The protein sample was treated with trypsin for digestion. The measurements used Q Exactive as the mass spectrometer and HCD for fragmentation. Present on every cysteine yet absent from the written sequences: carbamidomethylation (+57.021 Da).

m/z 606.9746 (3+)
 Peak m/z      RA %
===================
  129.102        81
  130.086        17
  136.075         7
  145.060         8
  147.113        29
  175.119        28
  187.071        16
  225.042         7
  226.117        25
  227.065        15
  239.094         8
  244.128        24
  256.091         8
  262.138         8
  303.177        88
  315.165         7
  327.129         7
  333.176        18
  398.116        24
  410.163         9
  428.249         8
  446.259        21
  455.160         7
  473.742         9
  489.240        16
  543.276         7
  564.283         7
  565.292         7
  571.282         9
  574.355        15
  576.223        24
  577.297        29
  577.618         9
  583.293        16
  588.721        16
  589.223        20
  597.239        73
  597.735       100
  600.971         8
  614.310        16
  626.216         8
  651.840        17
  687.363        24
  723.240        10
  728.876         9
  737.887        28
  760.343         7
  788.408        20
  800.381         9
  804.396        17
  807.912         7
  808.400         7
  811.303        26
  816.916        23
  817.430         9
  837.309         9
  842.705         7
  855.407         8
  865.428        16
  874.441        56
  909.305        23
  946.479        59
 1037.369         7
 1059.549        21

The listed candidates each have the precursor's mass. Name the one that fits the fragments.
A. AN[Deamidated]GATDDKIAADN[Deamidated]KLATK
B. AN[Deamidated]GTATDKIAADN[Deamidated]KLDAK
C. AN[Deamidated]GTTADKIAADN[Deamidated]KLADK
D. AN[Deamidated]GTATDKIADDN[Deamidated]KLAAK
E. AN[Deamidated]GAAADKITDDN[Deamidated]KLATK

Choice C (AN[Deamidated]GTTADKIAADN[Deamidated]KLADK).

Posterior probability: 98%
Assignments: 129.102 [y1-H2O], 946.479 [y9], 874.441 [y17++], 147.113 [y1], 737.887 [y14++], 244.128 [y2-H2O], 687.363 [y13++], 816.916 [y16++], 1059.549 [y10], 446.259 [y4], 788.408 [y15++], 333.176 [y3], 130.086 [y1-NH3], 804.396 [y7], 651.840 [y12++], 865.428 [y17-H2O++], 187.071 [b2], 583.293 [y17+++], 227.065 [b3-NH3], 574.355 [y5], 473.742 [y9++], 728.876 [y14-H2O++], 262.138 [y2], 600.971 [precursor-H2O+++], 855.407 [b9-H2O], 428.249 [y4-H2O], 807.912 [y16-H2O++], 327.129 [b4-H2O], 760.343 [b8], 808.400 [y16-NH3++], 315.165 [y3-H2O]